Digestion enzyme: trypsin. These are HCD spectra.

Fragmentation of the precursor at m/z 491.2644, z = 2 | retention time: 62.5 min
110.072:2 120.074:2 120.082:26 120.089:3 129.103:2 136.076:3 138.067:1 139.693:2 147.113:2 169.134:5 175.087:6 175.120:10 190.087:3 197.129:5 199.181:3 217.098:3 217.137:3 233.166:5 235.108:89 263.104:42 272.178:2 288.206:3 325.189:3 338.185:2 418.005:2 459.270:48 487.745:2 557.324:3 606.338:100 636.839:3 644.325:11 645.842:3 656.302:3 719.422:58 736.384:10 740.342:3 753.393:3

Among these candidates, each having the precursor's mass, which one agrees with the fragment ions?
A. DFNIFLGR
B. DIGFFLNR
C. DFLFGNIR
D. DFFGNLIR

Option C: DFLFGNIR.

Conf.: 98%
Peaks accounted for:
| m/z | ion |
|---|---|
| 120.082 | immonium F |
| 175.120 | y1 |
| 235.108 | a2 |
| 263.104 | b2 |
| 288.206 | y2 |
| 459.270 | y4 |
| 606.338 | y5 |
| 719.422 | y6 |